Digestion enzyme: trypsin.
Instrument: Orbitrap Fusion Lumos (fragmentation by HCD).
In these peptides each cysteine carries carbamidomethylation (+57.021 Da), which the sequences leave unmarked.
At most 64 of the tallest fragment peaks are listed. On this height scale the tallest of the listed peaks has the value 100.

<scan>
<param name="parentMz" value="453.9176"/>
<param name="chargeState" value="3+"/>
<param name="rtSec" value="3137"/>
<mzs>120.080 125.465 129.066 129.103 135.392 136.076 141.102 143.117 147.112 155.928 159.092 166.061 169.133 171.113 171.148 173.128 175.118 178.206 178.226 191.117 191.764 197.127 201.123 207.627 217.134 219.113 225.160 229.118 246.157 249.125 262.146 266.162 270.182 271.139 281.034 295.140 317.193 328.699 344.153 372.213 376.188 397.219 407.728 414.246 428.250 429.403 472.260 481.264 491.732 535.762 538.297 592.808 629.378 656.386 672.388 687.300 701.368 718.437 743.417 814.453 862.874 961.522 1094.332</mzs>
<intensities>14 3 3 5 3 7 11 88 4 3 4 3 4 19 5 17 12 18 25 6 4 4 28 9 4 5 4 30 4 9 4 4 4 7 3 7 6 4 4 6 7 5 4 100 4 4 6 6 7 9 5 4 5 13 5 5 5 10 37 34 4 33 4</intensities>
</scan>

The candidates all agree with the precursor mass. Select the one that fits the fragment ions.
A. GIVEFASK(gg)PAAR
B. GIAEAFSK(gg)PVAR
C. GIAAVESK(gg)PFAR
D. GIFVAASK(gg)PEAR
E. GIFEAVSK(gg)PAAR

GIVEFASK(gg)PAAR, option A.

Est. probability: 0.99
Peak assignments: 414.246 is y4; 143.117 is a2; 743.417 is y6; 814.453 is y7; 961.522 is y8; 229.118 is internal VE; 201.123 is internal VE-CO; 171.113 is b2; 120.080 is immonium F; 656.386 is y5; 175.118 is y1; 207.627 is y4++; 376.188 is internal VEF; 481.264 is y8++; 317.193 is y3; 372.213 is y6++; 191.117 is internal FA-CO; 472.260 is y8-H2O++; 397.219 is y4-NH3; 219.113 is internal FA; 328.699 is y5++; 246.157 is y2; 270.182 is b3; 407.728 is y7++